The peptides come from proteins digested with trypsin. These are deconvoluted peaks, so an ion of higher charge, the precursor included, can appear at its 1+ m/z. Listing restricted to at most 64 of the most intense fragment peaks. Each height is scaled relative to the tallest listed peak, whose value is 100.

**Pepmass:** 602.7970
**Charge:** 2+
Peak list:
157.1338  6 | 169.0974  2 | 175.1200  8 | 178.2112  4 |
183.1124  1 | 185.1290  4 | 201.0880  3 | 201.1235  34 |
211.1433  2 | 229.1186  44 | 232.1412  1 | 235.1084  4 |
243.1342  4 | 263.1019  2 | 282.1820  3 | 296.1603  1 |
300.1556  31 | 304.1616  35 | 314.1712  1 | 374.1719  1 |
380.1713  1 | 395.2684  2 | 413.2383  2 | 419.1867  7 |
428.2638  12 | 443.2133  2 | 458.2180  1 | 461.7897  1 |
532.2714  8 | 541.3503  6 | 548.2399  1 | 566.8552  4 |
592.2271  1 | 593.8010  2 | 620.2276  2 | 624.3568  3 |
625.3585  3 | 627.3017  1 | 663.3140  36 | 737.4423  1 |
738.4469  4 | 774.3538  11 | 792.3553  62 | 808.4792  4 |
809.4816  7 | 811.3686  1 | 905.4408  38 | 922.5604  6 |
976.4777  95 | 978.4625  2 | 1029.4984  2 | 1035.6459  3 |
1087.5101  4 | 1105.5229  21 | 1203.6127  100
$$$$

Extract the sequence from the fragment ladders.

Precursor (2+) at m/z 602.7970: neutral mass 1203.579 Da.

Series: y; read from: C-terminus; start: water plus a proton (19.018):
y1 175.1200: +156.1022 = R
y2 304.1616: +129.0416 = E
y3 419.1867: +115.0251 = D
y4 532.2714: +113.0847 = L/I
y5 663.3140: +131.0426 = M
y6 792.3553: +129.0413 = E
y7 905.4408: +113.0855 = L/I
y8 976.4777: +71.0369 = A
y9 1105.5229: +129.0452 = E
From the last y ion up to MH+: 99.06 = V

b series, read from the N-terminus, starting from a proton (1.007):
b2 229.1186: +228.1113 = a gap (could be D + L/I, or E + V, or M + P, in either order)
b3 300.1556: +71.0370 = A
b4 413.2383: +113.0827 = L/I

Assigned peptide VEALEMLDER, theoretical mass 1203.581 Da. The ladders do not distinguish L from I.

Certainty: 99%
Fragment ions:
157.1338: int AL-CO
175.1200: y1
185.1290: int AL
201.0880: int EA
201.1235: a2
229.1186: b2
243.1342: int LE
296.1603: int EAL-H2O
300.1556: b3
304.1616: y2
314.1712: int EAL
374.1719: int LEM
413.2383: b4
419.1867: y3
443.2133: int EALE
532.2714: y4
663.3140: y5
792.3553: y6
905.4408: y7
976.4777: y8
1087.5101: y9-H2O
1105.5229: y9